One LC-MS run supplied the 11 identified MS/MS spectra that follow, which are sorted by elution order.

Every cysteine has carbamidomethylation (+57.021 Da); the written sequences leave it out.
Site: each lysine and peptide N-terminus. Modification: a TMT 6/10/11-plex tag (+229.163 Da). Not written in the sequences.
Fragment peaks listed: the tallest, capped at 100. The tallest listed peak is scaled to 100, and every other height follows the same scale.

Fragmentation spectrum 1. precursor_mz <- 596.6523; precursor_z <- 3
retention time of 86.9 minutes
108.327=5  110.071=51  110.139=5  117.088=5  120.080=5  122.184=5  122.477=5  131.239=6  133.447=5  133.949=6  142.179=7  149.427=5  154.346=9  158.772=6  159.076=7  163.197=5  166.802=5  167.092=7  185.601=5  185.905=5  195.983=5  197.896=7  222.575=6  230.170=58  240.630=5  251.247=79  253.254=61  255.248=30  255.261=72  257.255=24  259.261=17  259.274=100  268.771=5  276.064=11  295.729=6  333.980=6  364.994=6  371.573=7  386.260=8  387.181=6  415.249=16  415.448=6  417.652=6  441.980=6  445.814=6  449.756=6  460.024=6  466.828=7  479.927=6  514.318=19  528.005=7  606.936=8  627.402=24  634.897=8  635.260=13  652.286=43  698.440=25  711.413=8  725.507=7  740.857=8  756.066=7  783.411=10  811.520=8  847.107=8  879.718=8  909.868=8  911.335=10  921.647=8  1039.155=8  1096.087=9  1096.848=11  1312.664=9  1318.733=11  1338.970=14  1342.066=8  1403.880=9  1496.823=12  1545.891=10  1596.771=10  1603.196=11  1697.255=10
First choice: GQVLALSTHPYGCR, very likely
Intensity explained: 23%
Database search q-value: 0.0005
Species: Mytilus galloprovincialis
Measured neutral mass: 1786.935 Da
Residues whose order the peaks leave open: G1-Q2, S7-H9, P10-R14
Interpreted peaks: 652.29 (y5) | 415.25 (b2) | 514.32 (b3) | 627.40 (b4) | 698.44 (b5) | 811.52 (b6) | 635.26 (y5-NH3) | 110.07 (H immonium) | 230.17 (tag ion)

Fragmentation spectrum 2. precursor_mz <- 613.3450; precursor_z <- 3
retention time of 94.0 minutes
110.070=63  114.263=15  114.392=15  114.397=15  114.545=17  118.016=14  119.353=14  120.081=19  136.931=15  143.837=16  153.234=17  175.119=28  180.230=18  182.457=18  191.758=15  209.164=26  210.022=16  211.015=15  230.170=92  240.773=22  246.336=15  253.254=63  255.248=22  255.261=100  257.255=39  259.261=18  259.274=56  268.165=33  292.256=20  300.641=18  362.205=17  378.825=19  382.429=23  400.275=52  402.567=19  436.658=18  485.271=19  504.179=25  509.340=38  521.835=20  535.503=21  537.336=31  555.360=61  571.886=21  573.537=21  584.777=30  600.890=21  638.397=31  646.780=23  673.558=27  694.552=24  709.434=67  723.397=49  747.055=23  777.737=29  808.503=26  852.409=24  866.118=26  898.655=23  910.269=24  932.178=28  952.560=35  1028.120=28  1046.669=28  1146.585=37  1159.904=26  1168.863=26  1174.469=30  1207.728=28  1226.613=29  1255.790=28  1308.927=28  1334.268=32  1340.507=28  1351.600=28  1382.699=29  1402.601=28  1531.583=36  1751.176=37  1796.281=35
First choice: IGHADVGSVAM[+15.9949]PAVLR, very likely
Intensity explained: 25%
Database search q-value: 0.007
Species: Mytilus galloprovincialis
Measured neutral mass: 1837.013 Da
Residues whose order the peaks leave open: I1-G2, A4-D5, V6-M11, P12-L15
Interpreted peaks: 175.12 (y1) | 555.36 (y5) | 400.28 (b2) | 537.34 (b3) | 723.40 (b5) | 362.21 (b5²⁺) | 638.40 (y6-CH4SO) | 709.43 (y7-CH4SO) | 808.50 (y8-CH4SO) | 952.56 (y10-CH4SO) | 509.34 (a3) | 110.07 (H immonium) | 230.17 (tag ion)

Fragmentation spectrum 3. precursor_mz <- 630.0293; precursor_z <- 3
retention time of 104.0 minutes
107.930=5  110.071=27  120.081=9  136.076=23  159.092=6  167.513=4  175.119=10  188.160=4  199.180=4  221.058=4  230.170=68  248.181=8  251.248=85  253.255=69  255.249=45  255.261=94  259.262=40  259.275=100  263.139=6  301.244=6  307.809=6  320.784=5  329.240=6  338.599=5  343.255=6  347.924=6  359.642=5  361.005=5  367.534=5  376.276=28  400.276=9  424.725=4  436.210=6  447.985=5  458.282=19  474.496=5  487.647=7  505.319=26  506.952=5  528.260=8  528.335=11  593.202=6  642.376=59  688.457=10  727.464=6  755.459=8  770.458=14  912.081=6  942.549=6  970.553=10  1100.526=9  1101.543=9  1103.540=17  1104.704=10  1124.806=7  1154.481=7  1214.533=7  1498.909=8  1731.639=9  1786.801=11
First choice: LGQNLTNIYHEK, near certain
Intensity explained: 28%
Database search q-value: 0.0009
Species: Mytilus galloprovincialis
Measured neutral mass: 1887.066 Da
Residues whose order the peaks leave open: T6-N7, I8-H10
Interpreted peaks: 376.28 (y1) | 505.32 (y2) | 343.26 (b1) | 400.28 (b2) | 528.34 (b3) | 642.38 (b4) | 755.46 (b5) | 970.55 (b7) | 727.46 (a5) | 528.26 (int(NIYH)) | 110.07 (H immonium) | 136.08 (Y immonium) | 230.17 (tag ion)

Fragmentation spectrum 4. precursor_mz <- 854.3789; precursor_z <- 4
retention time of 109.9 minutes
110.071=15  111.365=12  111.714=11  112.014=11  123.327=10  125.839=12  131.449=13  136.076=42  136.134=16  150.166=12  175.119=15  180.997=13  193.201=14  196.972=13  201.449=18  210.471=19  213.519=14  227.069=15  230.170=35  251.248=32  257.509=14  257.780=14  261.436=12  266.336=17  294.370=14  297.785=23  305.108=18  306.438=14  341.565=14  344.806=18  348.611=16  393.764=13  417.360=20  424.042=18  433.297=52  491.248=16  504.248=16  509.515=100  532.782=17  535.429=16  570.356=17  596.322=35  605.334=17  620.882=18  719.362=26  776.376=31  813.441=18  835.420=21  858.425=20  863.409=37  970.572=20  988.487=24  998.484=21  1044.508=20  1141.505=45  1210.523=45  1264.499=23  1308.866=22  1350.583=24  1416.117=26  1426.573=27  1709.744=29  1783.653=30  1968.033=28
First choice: CTIDGSYDSIQCTGPYCYCADQHGK, very likely
Intensity explained: 32%
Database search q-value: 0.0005
Species: Mytilus galloprovincialis
Measured neutral mass: 3413.486 Da
Residues whose order the peaks leave open: C1-T2, I3-D4, Y7-D8, S9-Y18, C19-A20, D21-Q22, G24-K25
Interpreted peaks: 433.30 (y2) | 570.36 (y3) | 813.44 (y5) | 1044.51 (y7) | 491.25 (b2) | 719.36 (b4) | 776.38 (b5) | 863.41 (b6) | 1141.51 (b8) | 1350.58 (y9-NH3) | 1210.52 (b9-H2O) | 835.42 (a6) | 110.07 (H immonium) | 136.08 (Y immonium) | 230.17 (tag ion)

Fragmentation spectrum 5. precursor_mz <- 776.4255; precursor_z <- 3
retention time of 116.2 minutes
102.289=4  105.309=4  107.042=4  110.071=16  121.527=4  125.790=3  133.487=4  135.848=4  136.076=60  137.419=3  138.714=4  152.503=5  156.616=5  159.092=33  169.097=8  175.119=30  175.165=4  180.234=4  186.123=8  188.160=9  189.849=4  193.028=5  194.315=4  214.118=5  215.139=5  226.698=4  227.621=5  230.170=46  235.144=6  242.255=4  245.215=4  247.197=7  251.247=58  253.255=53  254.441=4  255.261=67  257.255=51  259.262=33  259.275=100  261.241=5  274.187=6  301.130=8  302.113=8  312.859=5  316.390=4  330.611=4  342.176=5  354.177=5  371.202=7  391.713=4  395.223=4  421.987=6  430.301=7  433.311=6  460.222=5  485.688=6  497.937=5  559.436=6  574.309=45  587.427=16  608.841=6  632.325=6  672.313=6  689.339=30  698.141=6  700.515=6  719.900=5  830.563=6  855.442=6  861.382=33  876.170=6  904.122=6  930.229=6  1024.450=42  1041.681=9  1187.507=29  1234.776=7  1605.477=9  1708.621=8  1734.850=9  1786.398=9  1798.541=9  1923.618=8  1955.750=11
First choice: KIVQNVYYGDDWNVR, near certain
Intensity explained: 36%
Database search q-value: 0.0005
Species: Mytilus galloprovincialis
Measured neutral mass: 2326.255 Da
Residues whose order the peaks leave open: V3-N5, G9-D10, W12-N13
Interpreted peaks: 175.12 (y1) | 274.19 (y2) | 574.31 (y4) | 689.34 (y5) | 861.38 (y7) | 1024.45 (y8) | 1187.51 (y9) | 587.43 (b1) | 700.52 (b2) | 1041.68 (b5) | 371.20 (y3-NH3) | 672.31 (y5-NH3) | 559.44 (a1) | 342.18 (int(VQN)) | 136.08 (Y immonium) | 159.09 (W immonium) | 230.17 (tag ion)

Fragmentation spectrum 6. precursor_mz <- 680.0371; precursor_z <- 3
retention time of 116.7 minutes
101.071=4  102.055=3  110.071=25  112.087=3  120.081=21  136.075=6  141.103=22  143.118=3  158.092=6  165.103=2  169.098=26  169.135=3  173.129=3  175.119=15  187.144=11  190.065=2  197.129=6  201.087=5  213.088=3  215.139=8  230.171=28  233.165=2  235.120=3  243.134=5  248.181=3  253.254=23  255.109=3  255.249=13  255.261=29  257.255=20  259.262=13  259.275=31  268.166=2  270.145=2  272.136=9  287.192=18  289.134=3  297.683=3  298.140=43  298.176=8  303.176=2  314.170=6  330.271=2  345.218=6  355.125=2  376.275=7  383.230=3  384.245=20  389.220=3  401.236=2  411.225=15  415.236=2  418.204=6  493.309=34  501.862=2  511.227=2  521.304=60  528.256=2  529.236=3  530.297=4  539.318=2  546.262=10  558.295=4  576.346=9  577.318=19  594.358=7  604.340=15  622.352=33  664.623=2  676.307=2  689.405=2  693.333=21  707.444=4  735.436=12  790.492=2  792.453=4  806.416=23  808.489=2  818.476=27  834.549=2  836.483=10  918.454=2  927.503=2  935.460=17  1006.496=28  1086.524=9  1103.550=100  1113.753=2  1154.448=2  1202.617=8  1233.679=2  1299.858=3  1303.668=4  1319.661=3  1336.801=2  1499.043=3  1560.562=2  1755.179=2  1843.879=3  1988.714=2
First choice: GPHTLTVPAELFQENR, near certain
Intensity explained: 74%
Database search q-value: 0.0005
Measured neutral mass: 2037.089 Da
Residues whose order the peaks leave open: E14-N15
Interpreted peaks: 175.12 (y1) | 418.20 (y3) | 546.26 (y4) | 693.33 (y5) | 806.42 (y6) | 935.46 (y7) | 1006.50 (y8) | 1103.55 (y9) | 1202.62 (y10) | 1303.67 (y11) | 287.19 (b1) | 384.25 (b2) | 521.30 (b3) | 622.35 (b4) | 735.44 (b5) | 836.48 (b6) | 158.09 (y1-NH3) | 272.14 (y2-NH3) | 528.26 (y4-H2O) | 529.24 (y4-NH3) | 676.31 (y5-NH3) | 1086.52 (y9-NH3) | 604.34 (b4-H2O) | 818.48 (b6-H2O) | 493.31 (a3) | 594.36 (a4) | 707.44 (a5) | 808.49 (a6) | 141.10 (int(PA-CO)) | 169.10 (int(PA)) | 169.14 (int(VP-CO)) | 187.14 (int(TL-CO)) | 197.13 (int(VP)) | 201.09 (int(AE)) | 215.14 (int(TL)) | 235.12 (int(PH)) | 243.13 (int(EL)) | 268.17 (int(VPA)) | 298.14 (int(PAE)) | 298.18 (int(TVP)) | 314.17 (int(AEL)) | 389.22 (int(LFQ)) | 411.23 (int(PAEL)) | 558.30 (int(PAELF)) | 101.07 (Q immonium) | 102.06 (E immonium) | 110.07 (H immonium) | 112.09 (R-NH3 immonium) | 120.08 (F immonium) | 230.17 (tag ion)

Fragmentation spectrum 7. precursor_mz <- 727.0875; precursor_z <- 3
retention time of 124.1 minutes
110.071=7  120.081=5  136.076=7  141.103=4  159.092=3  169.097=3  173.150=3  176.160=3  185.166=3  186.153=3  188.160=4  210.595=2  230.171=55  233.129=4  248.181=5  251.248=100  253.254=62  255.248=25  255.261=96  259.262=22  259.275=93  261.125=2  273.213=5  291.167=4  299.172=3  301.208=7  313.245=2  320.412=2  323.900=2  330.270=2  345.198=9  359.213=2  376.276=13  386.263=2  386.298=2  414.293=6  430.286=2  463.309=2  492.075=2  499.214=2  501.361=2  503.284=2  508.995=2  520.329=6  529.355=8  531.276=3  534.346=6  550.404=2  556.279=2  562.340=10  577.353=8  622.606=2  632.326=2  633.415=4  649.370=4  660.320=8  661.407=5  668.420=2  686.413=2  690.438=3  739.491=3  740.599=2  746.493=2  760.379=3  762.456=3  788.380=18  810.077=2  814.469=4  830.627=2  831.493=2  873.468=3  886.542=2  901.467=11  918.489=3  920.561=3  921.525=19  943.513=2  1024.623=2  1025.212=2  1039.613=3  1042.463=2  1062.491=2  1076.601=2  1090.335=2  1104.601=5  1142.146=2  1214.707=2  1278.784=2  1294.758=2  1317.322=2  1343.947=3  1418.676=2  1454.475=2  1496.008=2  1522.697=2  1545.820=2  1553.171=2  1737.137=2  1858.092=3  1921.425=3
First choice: DWEQIKPYVGEK, very likely
Intensity explained: 22%
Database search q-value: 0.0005
Species: Mytilus galloprovincialis
Measured neutral mass: 2178.241 Da
Residues whose order the peaks leave open: P7-Y8, G10-E11
Interpreted peaks: 376.28 (y1) | 562.34 (y3) | 661.41 (y4) | 921.53 (y6) | 1278.78 (y7) | 345.20 (b1) | 531.28 (b2) | 660.32 (b3) | 788.38 (b4) | 901.47 (b5) | 503.28 (a2) | 632.33 (a3) | 760.38 (a4) | 873.47 (a5) | 136.08 (Y immonium) | 159.09 (W immonium) | 230.17 (tag ion)
Likely interfering peptide: EKDSLEVSSLLGSK, 3+, precursor 727.10. Ions: 463.31 (y2) | 520.33 (y3) | 633.42 (y4) | 831.49 (b3) | 920.56 (y7)

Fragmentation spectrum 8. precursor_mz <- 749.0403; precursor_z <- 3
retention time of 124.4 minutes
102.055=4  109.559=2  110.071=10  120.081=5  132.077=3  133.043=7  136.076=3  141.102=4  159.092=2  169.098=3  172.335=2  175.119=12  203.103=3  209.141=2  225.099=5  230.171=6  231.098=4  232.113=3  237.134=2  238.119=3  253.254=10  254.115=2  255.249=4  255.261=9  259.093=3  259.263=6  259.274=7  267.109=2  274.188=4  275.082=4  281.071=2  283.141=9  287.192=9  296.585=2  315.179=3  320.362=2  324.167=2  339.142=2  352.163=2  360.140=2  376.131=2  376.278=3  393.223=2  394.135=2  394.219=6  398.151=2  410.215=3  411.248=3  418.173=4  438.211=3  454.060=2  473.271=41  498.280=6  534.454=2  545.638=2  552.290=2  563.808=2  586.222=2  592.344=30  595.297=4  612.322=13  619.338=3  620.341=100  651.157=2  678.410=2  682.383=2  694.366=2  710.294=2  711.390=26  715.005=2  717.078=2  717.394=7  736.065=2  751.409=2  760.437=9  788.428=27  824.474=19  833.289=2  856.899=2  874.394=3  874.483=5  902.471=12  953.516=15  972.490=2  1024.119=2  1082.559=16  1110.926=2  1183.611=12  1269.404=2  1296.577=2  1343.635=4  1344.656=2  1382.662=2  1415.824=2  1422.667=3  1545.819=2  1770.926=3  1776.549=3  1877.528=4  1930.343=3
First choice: GWFPANCTEEIVNSHVR, near certain
Intensity explained: 76%
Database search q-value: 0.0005
Measured neutral mass: 2244.099 Da
Residues whose order the peaks leave open: none
Interpreted peaks: 175.12 (y1) | 274.19 (y2) | 411.25 (y3) | 498.28 (y4) | 612.32 (y5) | 711.39 (y6) | 824.47 (y7) | 953.52 (y8) | 1082.56 (y9) | 1183.61 (y10) | 1343.64 (y11) | 287.19 (b1) | 473.27 (b2) | 620.34 (b3) | 717.39 (b4) | 788.43 (b5) | 902.47 (b6) | 394.22 (y3-NH3) | 595.30 (y5-NH3) | 694.37 (y6-NH3) | 592.34 (a3) | 760.44 (a5) | 874.48 (a6) | 141.10 (int(PA-CO)) | 169.10 (int(PA)) | 203.10 (int(TE-CO)) | 209.14 (int(HV-CO)) | 225.10 (int(SH)) | 231.10 (int(TE)) | 237.13 (int(HV)) | 259.09 (int(EE)) | 275.08 (int(NC)) | 283.14 (int(PAN)) | 324.17 (int(SHV)) | 339.14 (int(NSH)) | 360.14 (int(TEE)) | 376.13 (int(NCT)) | 438.21 (int(VNSH)) | 102.06 (E immonium) | 110.07 (H immonium) | 120.08 (F immonium) | 133.04 (C(cam) immonium) | 159.09 (W immonium) | 230.17 (tag ion)

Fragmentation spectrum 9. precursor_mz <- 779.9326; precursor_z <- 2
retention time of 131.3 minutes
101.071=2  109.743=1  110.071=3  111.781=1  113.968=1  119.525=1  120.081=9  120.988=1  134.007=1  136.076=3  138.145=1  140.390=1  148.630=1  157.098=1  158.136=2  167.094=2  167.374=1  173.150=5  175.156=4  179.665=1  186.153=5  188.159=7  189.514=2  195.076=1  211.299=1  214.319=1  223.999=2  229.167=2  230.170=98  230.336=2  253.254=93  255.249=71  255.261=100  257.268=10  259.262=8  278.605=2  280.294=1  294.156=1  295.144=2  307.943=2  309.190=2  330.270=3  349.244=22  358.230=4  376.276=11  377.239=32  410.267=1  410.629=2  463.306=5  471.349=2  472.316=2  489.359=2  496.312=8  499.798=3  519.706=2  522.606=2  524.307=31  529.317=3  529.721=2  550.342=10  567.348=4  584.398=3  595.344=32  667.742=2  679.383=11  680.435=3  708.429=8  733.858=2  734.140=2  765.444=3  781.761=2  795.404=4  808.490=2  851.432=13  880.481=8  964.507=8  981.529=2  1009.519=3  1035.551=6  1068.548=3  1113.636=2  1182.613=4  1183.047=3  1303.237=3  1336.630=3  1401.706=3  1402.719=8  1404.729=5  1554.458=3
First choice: FFAIGDESSK, near certain
Intensity explained: 44%
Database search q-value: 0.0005
Measured neutral mass: 1557.851 Da
Residues whose order the peaks leave open: none
Interpreted peaks: 376.28 (y1) | 463.31 (y2) | 550.34 (y3) | 679.38 (y4) | 851.43 (y6) | 964.51 (y7) | 1035.55 (y8) | 1182.61 (y9) | 377.24 (b1) | 524.31 (b2) | 595.34 (b3) | 708.43 (b4) | 765.44 (b5) | 880.48 (b6) | 1009.52 (b7) | 349.24 (a1) | 496.31 (a2) | 567.35 (a3) | 680.44 (a4) | 981.53 (a7) | 120.08 (F immonium) | 230.17 (tag ion)

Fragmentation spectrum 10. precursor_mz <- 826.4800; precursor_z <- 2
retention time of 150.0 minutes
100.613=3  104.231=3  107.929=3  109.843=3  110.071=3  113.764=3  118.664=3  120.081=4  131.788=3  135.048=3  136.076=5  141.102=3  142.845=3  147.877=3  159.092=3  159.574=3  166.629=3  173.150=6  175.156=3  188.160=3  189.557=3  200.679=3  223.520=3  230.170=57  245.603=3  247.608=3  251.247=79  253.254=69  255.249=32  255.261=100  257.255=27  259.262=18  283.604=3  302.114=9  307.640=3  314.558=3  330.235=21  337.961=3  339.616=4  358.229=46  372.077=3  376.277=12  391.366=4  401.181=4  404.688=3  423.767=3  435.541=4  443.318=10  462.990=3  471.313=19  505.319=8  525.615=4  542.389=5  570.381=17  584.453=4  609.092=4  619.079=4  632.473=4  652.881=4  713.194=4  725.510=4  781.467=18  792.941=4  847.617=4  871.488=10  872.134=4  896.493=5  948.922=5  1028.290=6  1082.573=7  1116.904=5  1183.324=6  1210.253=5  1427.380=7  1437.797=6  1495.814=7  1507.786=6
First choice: QIVWDYIEK, near certain
Intensity explained: 31%
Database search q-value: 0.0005
Species: Mytilus galloprovincialis
Measured neutral mass: 1650.945 Da
Residues whose order the peaks leave open: Y6-I7
Interpreted peaks: 376.28 (y1) | 505.32 (y2) | 781.47 (y4) | 896.49 (y5) | 1082.57 (y6) | 358.23 (b1) | 471.31 (b2) | 570.38 (b3) | 871.49 (b5) | 330.24 (a1) | 443.32 (a2) | 542.39 (a3) | 401.18 (int(VWD)) | 136.08 (Y immonium) | 159.09 (W immonium) | 230.17 (tag ion)

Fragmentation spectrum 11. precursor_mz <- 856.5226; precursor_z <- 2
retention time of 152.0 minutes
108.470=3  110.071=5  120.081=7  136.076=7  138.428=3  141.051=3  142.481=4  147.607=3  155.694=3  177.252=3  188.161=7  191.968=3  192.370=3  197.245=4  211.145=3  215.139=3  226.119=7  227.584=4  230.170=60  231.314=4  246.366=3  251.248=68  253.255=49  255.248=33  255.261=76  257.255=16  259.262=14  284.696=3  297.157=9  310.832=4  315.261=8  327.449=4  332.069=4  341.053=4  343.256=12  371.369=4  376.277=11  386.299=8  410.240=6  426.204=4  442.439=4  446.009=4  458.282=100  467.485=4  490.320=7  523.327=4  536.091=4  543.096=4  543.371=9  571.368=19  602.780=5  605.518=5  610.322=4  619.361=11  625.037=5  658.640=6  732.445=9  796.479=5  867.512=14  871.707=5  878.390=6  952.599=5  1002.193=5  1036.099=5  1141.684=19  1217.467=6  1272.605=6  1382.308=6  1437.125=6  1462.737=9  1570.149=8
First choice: IDIPAGALLENK, near certain
Intensity explained: 39%
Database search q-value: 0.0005
Species: Mytilus galloprovincialis
Measured neutral mass: 1711.031 Da
Residues whose order the peaks leave open: P4-G6
Interpreted peaks: 376.28 (y1) | 490.32 (y2) | 619.36 (y3) | 732.45 (y4) | 1141.68 (y9) | 343.26 (b1) | 458.28 (b2) | 571.37 (b3) | 796.48 (b6) | 867.51 (b7) | 315.26 (a1) | 543.37 (a3) | 226.12 (int(PAG)) | 297.16 (int(PAGA)) | 410.24 (int(PAGAL)) | 523.33 (int(PAGALL)) | 230.17 (tag ion)

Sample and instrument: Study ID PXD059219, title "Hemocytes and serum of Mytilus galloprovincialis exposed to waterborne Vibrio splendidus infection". Sample from Mytilus galloprovincialis. The sample: run type: fraction series; material: hemocytes; tmt mix: 5 control and 5 Vibrio splendidus infected pools; fraction: high pH fraction 6. Cleavage enzyme: trypsin. Analysis was carried out on LTQ Orbitrap Elite.